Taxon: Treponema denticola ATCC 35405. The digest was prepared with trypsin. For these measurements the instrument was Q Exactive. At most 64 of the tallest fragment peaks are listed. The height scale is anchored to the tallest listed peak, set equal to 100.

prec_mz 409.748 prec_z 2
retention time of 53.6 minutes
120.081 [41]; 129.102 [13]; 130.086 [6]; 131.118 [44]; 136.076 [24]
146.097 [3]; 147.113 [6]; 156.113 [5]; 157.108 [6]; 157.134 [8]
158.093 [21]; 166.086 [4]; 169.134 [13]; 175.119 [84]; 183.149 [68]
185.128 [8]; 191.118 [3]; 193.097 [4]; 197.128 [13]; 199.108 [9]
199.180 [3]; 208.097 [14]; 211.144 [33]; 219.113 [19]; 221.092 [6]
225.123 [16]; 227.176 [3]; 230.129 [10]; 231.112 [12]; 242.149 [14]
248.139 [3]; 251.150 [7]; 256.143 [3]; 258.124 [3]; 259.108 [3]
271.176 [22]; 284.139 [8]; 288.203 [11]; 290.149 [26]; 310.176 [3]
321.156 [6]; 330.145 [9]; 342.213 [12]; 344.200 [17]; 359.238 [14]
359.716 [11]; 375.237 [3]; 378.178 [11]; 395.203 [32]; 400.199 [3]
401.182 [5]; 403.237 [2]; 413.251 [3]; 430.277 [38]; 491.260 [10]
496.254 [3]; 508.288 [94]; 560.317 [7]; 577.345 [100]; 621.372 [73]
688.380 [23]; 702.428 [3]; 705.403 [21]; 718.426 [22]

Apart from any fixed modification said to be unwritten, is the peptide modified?
No modifications to list.

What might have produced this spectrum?
IQFAALR
Probability: 0.99

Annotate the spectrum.
577.345: y5, 175.119: y1, 120.081: Imm-F, 430.277: y4, 290.149: internal FAA, 688.380: y6-NH3, 271.176: y2-NH3, 705.403: y6, 158.093: y1-NH3, 225.123: b2-NH3, 359.238: y3, 242.149: b2, 342.213: y3-NH3, 288.203: y2, 560.317: y5-NH3, 157.108: y1-H2O, 413.251: y4-NH3, 403.237: internal FAAL

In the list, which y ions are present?
y1, y2, y3, y4, y5 and y6.

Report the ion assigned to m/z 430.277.
m/z 430.277: y4, the last 4 residues (AALR), charge 1+.